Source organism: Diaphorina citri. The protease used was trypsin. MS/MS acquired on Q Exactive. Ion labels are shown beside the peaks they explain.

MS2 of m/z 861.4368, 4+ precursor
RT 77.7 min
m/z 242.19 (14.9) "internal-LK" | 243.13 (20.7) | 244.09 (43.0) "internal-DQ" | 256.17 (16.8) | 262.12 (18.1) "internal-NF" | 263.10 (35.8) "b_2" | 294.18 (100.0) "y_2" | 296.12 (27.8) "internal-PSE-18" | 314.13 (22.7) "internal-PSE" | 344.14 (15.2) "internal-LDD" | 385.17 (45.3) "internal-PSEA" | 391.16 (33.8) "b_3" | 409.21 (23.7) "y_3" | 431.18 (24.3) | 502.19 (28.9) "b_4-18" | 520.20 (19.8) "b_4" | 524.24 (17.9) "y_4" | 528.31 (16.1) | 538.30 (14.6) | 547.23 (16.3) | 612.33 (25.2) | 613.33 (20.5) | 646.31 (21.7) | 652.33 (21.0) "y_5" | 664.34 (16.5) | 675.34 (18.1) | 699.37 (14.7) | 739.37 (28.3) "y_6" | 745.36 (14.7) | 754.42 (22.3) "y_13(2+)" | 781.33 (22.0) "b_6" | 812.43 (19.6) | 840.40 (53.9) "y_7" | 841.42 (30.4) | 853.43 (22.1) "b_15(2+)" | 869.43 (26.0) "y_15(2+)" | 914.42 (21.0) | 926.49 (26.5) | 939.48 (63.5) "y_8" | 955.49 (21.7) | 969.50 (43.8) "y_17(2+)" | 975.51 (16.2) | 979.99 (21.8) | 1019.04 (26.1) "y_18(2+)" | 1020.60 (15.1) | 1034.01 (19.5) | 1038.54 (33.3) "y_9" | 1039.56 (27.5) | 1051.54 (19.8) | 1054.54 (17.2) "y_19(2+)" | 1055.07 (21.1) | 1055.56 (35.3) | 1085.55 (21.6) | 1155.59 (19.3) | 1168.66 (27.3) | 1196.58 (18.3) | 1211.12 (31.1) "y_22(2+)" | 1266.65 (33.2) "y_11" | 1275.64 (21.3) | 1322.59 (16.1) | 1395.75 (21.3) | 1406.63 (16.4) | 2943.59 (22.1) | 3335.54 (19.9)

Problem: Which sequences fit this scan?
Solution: FDQENFLKPSEAVSLDDIKDLVVTSKDDFK 0.99

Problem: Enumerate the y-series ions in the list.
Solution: y2, y3, y4, y5, y6, y7, y8, y9, y11, y13, y15, y17, y18, y19 and y22.